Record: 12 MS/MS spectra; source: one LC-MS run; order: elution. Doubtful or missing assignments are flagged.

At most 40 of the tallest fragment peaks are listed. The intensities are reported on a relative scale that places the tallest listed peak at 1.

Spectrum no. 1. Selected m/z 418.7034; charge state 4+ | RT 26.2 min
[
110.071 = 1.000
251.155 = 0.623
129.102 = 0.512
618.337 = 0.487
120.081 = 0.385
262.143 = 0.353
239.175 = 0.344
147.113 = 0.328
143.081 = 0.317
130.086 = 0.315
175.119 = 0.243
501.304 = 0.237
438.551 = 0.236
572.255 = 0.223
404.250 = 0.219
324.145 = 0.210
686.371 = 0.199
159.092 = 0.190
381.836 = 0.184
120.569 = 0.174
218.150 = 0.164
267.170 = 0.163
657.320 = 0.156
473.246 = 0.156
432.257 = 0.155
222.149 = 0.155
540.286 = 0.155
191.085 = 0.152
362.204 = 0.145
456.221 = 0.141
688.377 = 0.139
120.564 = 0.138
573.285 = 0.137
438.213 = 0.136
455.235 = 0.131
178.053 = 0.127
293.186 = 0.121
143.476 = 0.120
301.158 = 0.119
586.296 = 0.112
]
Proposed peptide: HWSKFMC(+57.02)H(+57.02)PSVAK (0.15); alternatively HWSK(+57.02)FMC(+57.02)HPSVAK (0.15)
Too few site-determining ions to place the modification firmly.
Observed mass: 1670.784 Da
Fragment matches, taking the likeliest candidate:
110.071: imm H
251.155: y(5)²⁺
129.102: y(1)-H2O
120.081: imm F
147.113: y(1)
130.086: y(1)-NH3
501.304: y(5)
404.250: y(4)
324.145: b(2)
159.092: imm W
218.150: y(2)

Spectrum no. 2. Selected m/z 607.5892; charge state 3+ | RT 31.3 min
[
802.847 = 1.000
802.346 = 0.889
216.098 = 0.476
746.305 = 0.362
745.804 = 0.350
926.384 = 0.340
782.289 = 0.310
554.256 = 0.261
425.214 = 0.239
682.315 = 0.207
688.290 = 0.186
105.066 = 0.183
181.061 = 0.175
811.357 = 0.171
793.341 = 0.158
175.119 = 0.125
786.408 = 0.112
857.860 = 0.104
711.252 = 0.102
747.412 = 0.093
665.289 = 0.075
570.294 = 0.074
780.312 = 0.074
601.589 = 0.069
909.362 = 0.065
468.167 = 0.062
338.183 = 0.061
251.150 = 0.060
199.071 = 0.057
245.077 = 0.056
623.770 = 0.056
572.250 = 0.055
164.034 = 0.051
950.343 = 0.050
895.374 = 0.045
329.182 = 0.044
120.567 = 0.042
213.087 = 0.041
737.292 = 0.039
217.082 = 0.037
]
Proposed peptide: SQLDENAIDEQESYR, carrying an aluminium ion in place of three protons (+23.958 Da) at an undetermined site (0.90)
Observed mass: 1819.746 Da
Fragment matches:
216.098: b(2)
926.384: y(7)
782.289: b(7)
554.256: y(4)
425.214: y(3)
682.315: y(5)
811.357: y(6)
793.341: y(6)-H2O
175.119: y(1)
711.252: b(6)
665.289: y(5)-NH3
601.589: p-H2O³⁺
909.362: y(7)-NH3
468.167: b(4)
338.183: y(2)
199.071: b(2)-NH3
245.077: int DE
895.374: b(8)
329.182: b(3)
217.082: int ES

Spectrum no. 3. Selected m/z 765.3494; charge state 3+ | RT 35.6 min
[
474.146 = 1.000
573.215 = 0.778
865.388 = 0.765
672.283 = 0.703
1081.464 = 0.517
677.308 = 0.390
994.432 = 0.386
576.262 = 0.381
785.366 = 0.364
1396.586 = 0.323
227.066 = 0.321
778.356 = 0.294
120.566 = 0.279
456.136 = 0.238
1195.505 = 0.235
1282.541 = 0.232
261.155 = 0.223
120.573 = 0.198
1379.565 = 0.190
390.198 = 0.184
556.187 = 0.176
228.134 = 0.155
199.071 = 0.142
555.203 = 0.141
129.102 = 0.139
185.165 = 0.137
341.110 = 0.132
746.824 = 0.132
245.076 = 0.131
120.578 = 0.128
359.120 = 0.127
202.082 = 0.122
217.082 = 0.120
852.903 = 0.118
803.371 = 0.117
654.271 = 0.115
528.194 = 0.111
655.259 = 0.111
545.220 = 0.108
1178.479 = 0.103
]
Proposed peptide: (+42.01)-DSNDVVILNSNSESTTGEENK (0.70)
Observed mass: 2293.026 Da
Fragment matches:
474.146: b(4)
573.215: b(5)
865.388: y(8)
672.283: b(6)
1081.464: y(10)
677.308: y(6)
994.432: y(9)
576.262: y(5)
785.366: b(7)
1396.586: y(13)
227.066: b(2)-H2O
778.356: y(7)
456.136: b(4)-H2O
1195.505: y(11)
1282.541: y(12)
261.155: y(2)
1379.565: y(13)-NH3
390.198: y(3)
556.187: b(5)-NH3
228.134: int LN
555.203: b(5)-H2O
129.102: y(1)-H2O
341.110: b(3)-H2O
746.824: y(14)-NH3²⁺
245.076: b(2)
359.120: b(3)
202.082: int SN
217.082: a(2)
852.903: y(16)-NH3²⁺
803.371: y(15)-NH3²⁺
654.271: b(6)-H2O
655.259: b(6)-NH3
545.220: a(5)
1178.479: y(11)-NH3

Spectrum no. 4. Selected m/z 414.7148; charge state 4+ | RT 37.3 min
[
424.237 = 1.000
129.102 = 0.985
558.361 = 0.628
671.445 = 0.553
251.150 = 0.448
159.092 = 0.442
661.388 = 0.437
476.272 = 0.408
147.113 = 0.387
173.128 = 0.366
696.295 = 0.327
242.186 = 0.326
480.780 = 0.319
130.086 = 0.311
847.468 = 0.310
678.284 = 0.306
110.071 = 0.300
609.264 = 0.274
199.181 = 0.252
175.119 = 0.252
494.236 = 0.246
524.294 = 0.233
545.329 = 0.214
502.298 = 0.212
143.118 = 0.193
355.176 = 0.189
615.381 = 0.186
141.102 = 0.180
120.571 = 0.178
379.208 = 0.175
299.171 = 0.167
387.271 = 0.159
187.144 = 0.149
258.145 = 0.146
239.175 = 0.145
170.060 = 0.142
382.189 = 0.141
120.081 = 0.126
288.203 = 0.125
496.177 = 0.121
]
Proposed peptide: IHQDDSLWK(+57.02)SIEK (0.90)
Modified residues: carbamidomethylation on K9
Elemental formula: C73H114N20O24
Calculated mass: 1654.8315 Da
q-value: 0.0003
Observed mass: 1654.830 Da
Fragment matches:
424.237: y(6)²⁺
129.102: y(1)-H2O
251.150: b(2)
159.092: imm W
661.388: y(5)
476.272: y(4)
147.113: y(1)
696.295: b(6)
480.780: y(7)²⁺
130.086: y(1)-NH3
847.468: y(6)
678.284: b(6)-H2O
110.071: imm H
609.264: b(5)
494.236: b(4)
524.294: y(8)²⁺
379.208: b(3)
258.145: y(2)-H2O
496.177: int HQDD

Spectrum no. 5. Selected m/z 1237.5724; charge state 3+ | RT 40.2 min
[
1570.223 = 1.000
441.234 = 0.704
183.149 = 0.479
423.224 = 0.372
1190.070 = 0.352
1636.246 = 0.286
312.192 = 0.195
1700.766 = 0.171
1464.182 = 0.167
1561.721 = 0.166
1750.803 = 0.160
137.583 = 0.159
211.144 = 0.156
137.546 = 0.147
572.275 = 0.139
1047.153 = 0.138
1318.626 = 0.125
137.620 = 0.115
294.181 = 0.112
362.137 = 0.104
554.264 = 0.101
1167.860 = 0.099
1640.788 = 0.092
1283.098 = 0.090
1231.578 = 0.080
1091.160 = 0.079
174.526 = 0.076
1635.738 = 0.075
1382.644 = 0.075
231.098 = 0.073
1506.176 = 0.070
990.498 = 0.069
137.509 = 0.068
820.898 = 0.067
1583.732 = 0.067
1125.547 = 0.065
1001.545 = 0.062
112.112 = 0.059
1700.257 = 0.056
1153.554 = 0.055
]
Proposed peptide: (+26.02)-ALTEMPDYQAADERPNNQPTTSTYGTANTENRK (0.40)
Observed mass: 3709.695 Da
Fragment matches:
1570.223: y(28)²⁺
441.234: b(4)
183.149: a(2)
423.224: b(4)-H2O
1190.070: y(21)²⁺
312.192: b(3)
1700.766: y(30)²⁺ iso1
1464.182: y(26)²⁺
1561.721: y(28)-NH3²⁺
211.144: b(2)
572.275: b(5)
1318.626: y(24)²⁺
294.181: b(3)-H2O
362.137: int TEM
554.264: b(5)-H2O
1640.788: y(15)
1283.098: y(23)²⁺
1231.578: p-H2O³⁺
1635.738: y(29)²⁺
1382.644: y(25)²⁺
231.098: int TE
990.498: y(9)
820.898: y(15)²⁺
1125.547: y(20)²⁺
1700.257: y(30)²⁺
1153.554: y(10)

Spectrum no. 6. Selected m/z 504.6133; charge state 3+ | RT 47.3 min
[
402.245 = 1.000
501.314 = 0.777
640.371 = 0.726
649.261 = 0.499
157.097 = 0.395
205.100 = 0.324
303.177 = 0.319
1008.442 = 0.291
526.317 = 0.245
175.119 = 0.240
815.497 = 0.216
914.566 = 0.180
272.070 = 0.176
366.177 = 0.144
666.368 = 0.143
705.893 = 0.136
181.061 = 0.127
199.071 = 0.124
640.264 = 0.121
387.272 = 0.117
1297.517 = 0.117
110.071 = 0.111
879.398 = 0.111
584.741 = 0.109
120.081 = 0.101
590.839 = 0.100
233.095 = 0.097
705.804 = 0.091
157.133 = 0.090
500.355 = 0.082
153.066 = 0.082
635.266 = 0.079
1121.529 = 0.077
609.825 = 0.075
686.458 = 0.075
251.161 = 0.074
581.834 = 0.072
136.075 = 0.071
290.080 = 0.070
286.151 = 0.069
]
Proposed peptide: TMVEHVEK(+58.01)ILVR (0.75)
Observed mass: 1510.818 Da
Fragment matches:
640.371: y(10)²⁺
205.100: a(2)
526.317: y(8)²⁺
175.119: y(1)
815.497: y(6)
914.566: y(7)
366.177: int VEH
705.893: y(11)²⁺
387.272: y(3)
110.071: imm H
590.839: y(9)²⁺
233.095: b(2)
500.355: y(4)
686.458: y(5)
581.834: y(9)-H2O²⁺

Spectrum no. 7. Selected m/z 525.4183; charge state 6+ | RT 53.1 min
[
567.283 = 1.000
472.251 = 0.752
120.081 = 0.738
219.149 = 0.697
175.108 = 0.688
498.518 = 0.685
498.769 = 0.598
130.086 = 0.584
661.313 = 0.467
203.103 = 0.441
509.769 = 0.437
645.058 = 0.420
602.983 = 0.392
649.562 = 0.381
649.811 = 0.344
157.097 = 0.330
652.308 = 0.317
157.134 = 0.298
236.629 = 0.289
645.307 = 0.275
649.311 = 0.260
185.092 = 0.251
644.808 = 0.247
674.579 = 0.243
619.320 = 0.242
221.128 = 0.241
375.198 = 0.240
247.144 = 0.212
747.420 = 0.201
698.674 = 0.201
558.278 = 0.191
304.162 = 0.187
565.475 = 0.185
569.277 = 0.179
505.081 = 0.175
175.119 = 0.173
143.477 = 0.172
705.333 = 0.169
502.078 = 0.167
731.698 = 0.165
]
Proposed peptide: no peptide assigned
Observed mass: 3146.466 Da

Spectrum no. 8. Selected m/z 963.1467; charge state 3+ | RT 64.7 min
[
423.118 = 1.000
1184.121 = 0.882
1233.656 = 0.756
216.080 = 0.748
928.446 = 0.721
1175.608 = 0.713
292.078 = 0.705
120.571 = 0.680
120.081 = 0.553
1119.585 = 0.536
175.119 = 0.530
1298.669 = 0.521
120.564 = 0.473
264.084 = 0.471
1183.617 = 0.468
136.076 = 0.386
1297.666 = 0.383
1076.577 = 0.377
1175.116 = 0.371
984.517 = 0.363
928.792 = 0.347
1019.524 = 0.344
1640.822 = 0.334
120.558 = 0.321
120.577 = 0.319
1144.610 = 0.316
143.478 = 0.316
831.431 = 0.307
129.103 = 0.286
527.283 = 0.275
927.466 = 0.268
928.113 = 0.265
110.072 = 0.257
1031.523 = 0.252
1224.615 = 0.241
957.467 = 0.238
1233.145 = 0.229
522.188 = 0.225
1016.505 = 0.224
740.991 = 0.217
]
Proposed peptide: C(+57.02)MMVQSLAINVHDLMLQDITHVYR (0.90)
Modified residues: carbamidomethylation on C1
Elemental formula: C124H203N35O36S4
Calculated mass: 2886.4013 Da
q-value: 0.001
Observed mass: 2886.418 Da
Cleavage: one end was not made by the enzyme
Fragment matches:
423.118: b(3)
1184.121: y(20)²⁺ iso1
292.078: b(2)
1119.585: y(19)²⁺
175.119: y(1)
1298.669: y(22)²⁺
264.084: a(2)
1183.617: y(20)²⁺
136.076: imm Y
1019.524: y(17)²⁺
1640.822: y(13)
1144.610: y(9)
927.466: y(15)²⁺
110.072: imm H
1031.523: y(8)
957.467: p-NH3³⁺
1233.145: y(21)²⁺
522.188: b(4)

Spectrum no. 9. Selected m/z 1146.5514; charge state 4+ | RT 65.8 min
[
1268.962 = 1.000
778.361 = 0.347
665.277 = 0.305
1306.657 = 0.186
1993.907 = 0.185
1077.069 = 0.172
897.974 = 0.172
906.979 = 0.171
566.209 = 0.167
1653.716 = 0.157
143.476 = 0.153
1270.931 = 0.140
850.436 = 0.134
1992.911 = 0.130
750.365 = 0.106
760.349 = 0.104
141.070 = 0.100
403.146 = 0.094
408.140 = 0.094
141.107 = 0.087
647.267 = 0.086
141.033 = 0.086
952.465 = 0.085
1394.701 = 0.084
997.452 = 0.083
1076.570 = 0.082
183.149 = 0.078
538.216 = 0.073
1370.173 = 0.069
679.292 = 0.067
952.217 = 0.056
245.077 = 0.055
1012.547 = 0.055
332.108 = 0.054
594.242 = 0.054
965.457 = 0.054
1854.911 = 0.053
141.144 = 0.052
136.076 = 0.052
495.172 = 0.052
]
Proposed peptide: ASDEYVLPPLEANDLDEHLIGK(+58.01)LPIEPNEMDQTLANMFDK (0.30)
Observed mass: 4582.176 Da
Fragment matches:
778.361: b(7)
665.277: b(6)
1993.907: y(17) iso1
566.209: b(5)
1653.716: y(14)
1992.911: y(17)
750.365: a(7)
760.349: b(7)-H2O
403.146: b(4)
408.140: int DEY
647.267: b(6)-H2O
538.216: a(5)
332.108: int SDE
136.076: imm Y
495.172: int SDEY

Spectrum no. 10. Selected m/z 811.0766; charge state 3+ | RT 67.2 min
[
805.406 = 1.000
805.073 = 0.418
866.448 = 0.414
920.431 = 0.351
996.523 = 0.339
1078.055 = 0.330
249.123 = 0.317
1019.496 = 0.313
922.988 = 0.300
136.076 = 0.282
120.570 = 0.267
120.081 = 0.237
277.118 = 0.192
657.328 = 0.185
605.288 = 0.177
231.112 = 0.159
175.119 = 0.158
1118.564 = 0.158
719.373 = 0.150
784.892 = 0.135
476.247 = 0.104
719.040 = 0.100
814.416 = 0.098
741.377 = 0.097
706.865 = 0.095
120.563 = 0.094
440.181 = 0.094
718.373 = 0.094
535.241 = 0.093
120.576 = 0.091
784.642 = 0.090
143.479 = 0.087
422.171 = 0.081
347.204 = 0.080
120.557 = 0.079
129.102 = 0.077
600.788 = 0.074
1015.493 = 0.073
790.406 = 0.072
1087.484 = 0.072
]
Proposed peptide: EFYFLIHDILVVDSLEEATR and a sodium ion in place of a proton (+21.982 Da), position not fixed by the fragments (0.90)
Observed mass: 2430.208 Da
Fragment matches:
805.406: y(7)
805.073: p-H2O³⁺
866.448: y(15)²⁺
920.431: y(8)
996.523: y(17)²⁺
1078.055: y(18)²⁺
249.123: a(2)
1019.496: y(9)
922.988: y(16)²⁺
136.076: imm Y
120.081: imm F
277.118: b(2)
657.328: b(10)²⁺
605.288: y(5)
175.119: y(1)
1118.564: y(10)
719.373: y(18)³⁺ iso1
476.247: y(4)
719.040: y(18)³⁺
741.377: y(13)²⁺
706.865: b(11)²⁺
440.181: b(3)
718.373: y(6)
535.241: b(8)-H2O²⁺
422.171: b(3)-H2O
347.204: y(3)
600.788: b(9)²⁺
1087.484: b(8)

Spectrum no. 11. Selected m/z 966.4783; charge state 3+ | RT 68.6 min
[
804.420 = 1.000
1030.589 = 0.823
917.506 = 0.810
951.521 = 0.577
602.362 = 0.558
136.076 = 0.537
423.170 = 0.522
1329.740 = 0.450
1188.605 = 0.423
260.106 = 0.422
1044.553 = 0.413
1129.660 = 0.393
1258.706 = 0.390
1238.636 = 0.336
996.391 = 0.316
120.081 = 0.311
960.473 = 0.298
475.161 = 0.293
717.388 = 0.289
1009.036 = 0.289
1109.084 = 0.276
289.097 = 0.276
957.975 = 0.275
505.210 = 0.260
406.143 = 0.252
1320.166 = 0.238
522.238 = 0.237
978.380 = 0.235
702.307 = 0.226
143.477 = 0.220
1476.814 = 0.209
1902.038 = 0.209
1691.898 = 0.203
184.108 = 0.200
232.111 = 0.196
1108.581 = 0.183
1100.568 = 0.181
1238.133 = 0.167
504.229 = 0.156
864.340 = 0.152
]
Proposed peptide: QMYVC(+57.02)QADPINTFAEVLISDLRE(+57.02)K (0.60); alternatively QMYVC(+57.02)QADPINTFAEVLISDLREK(+57.02) (0.10)
Too few site-determining ions to place the modification firmly.
Observed mass: 2896.413 Da
Fragment matches, taking the likeliest candidate:
804.420: y(6)
1030.589: y(8)
917.506: y(7)
951.521: y(16)²⁺
602.362: y(4)
136.076: imm Y
423.170: b(3)
1329.740: y(11)
1188.605: y(20)²⁺
260.106: b(2)
1044.553: y(18)²⁺
1129.660: y(9)
1258.706: y(10)
1238.636: y(21)²⁺ iso1
996.391: b(8)
120.081: imm F
960.473: p-H2O³⁺
475.161: int C(+57.02)QAD
717.388: y(5)
1009.036: y(17)²⁺
1109.084: y(19)²⁺ iso1
289.097: int C(+57.02)Q
505.210: b(4)-NH3
406.143: b(3)-NH3
522.238: b(4)
978.380: b(8)-H2O
1476.814: y(12)
1902.038: y(16)
1691.898: y(14)
232.111: a(2)
1108.581: y(19)²⁺
1238.133: y(21)²⁺
504.229: b(4)-H2O
864.340: b(7)-NH3

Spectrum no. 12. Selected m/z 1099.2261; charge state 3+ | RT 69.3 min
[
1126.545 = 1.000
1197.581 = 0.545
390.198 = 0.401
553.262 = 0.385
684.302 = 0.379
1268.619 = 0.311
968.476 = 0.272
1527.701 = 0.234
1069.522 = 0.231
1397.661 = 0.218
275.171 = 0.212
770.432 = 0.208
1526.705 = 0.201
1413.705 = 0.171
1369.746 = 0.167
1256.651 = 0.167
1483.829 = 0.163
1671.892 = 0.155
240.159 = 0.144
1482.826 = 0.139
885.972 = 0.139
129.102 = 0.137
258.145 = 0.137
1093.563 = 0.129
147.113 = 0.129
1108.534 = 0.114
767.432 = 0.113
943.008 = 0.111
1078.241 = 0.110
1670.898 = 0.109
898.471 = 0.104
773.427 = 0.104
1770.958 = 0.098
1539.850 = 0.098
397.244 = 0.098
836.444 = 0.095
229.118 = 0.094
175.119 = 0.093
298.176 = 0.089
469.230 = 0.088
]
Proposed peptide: ITTVLNMKPEEILGMVEEAAGTK(+27.99)MYDQKK (0.60); alternatively ITTVLNMKPEEILGMVEEAAGTKMYDQK(+27.99)K (0.15); alternatively ITTVLNMKPEEILGMVEEAAGT(+27.99)KMYDQKK (0.05)
Too few site-determining ions to place the modification firmly.
Observed mass: 3294.656 Da
Fragment matches, taking the likeliest candidate:
1126.545: y(9)
1197.581: y(10)
1268.619: y(11)
968.476: y(7)
1527.701: y(13) iso1
1069.522: y(8)
1397.661: y(12)
770.432: b(14)²⁺
1526.705: y(13)
1369.746: b(12)
1256.651: b(11)
1483.829: b(13) iso1
1671.892: b(15) iso1
1482.826: b(13)
129.102: y(1)-H2O
258.145: int TK(+27.99)
1093.563: p-NH3³⁺
147.113: y(1)
1108.534: y(9)-H2O
1670.898: b(15)
773.427: b(7)
1539.850: b(14)
397.244: b(4)-H2O
229.118: int VE
298.176: b(3)-H2O
469.230: int PEEI

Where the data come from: The sample analysed here came from Caenorhabditis elegans. The sample: treatment: BS3 cross-linking; dose: 0.5 mM BS3; extract: in-gel trypsin digest of cross-linked bands. Proteins were subjected to digestion with trypsin. Instrument | Orbitrap Ascend.